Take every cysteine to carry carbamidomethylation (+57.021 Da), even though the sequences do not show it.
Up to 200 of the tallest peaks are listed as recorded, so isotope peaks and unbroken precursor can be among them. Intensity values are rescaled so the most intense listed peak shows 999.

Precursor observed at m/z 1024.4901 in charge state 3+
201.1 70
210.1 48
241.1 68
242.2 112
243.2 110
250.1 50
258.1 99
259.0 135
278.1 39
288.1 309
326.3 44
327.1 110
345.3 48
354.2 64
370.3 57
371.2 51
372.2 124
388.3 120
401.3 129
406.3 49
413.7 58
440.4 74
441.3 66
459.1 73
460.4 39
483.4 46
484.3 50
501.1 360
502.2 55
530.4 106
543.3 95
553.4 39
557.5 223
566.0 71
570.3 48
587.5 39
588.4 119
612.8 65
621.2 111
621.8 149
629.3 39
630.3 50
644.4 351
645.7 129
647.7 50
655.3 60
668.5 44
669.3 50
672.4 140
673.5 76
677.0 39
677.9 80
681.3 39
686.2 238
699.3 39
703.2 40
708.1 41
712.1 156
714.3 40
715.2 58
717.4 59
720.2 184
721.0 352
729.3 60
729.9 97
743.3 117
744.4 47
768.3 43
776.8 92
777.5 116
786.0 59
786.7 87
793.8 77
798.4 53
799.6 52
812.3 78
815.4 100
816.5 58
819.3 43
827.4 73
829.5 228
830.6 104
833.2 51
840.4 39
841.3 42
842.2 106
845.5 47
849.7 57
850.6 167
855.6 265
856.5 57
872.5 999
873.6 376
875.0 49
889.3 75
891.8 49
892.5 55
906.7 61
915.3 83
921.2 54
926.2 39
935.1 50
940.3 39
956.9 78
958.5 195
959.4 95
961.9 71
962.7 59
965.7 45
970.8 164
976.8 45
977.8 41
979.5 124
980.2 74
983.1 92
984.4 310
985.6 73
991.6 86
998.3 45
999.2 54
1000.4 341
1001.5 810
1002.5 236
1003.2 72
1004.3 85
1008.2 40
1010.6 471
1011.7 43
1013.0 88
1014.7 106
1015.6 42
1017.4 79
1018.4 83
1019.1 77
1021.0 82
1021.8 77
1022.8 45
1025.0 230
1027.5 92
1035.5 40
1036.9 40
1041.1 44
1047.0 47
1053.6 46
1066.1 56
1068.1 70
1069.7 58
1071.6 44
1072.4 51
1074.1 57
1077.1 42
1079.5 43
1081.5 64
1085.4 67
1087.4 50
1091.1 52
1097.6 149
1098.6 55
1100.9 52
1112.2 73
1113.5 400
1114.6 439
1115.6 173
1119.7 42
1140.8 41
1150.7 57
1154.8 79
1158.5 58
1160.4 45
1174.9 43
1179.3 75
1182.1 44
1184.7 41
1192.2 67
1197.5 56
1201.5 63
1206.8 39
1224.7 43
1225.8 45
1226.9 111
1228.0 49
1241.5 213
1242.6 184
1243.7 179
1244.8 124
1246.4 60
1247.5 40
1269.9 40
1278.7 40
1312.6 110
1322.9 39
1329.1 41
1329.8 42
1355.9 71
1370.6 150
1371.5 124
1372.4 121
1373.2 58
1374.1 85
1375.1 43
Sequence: NYQHEAEQLQESLEEEIEGK[+43.0058]NEILR, probability 0.90
Modified residues: carbamylation on K20
Elemental formula: C129H203N37O50
Precursor mass error: +0.2 ppm
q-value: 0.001
Protein's organism: Caenorhabditis elegans
Neutral mass: 3070.448 Da
Residues the ladder does not order: N1-Y2, Q3-H4, E7-Q8, S12-E14, L24-R25
Peak identities: 250.1 = a(2) | 278.1 = b(2) | 288.1 = y(2) | 372.2 = b(6)++ | 401.3 = y(3) | 530.4 = y(4) | 543.3 = b(4) | 621.2 = b(10)++ | 644.4 = y(5) | 672.4 = b(5) | 673.5 = b(5) iso1 | 743.3 = b(6) | 744.4 = b(6) iso1 | 776.8 = b(13)-H2O++ | 815.4 = y(6) | 816.5 = y(6) iso1 | 850.6 = b(14)++ | 872.5 = y(7) | 873.6 = y(7) iso1 | 979.5 = b(16)++ | 1000.4 = b(8) | 1001.5 = y(8) | 1002.5 = y(8) iso1 | 1018.4 = precursor-H2O+++ | 1097.6 = y(9)-NH3 | 1098.6 = y(9)-NH3 iso1 | 1113.5 = b(9) | 1114.6 = y(9) | 1115.6 = y(9) iso1 | 1241.5 = b(10) | 1242.6 = b(10) iso1 | 1243.7 = y(10) | 1244.8 = y(10) iso1 | 1370.6 = b(11) | 1371.5 = b(11) iso1

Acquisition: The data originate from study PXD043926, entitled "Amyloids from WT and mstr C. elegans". The origin of the sample is Caenorhabditis elegans. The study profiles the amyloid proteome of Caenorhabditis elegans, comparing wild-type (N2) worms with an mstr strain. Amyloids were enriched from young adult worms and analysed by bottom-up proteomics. Conditions of this sample: strain: N2; genotype: wild type; material: whole worms; time: young adult; extract: amyloid enrichment (water-recovered, NaCl-precipitated insoluble fraction). Digestion protease: trypsin. Which instrument and fragmentation? Orbitrap Fusion Lumos and HCD. Fragment m/z values are accurate only to about 0.5.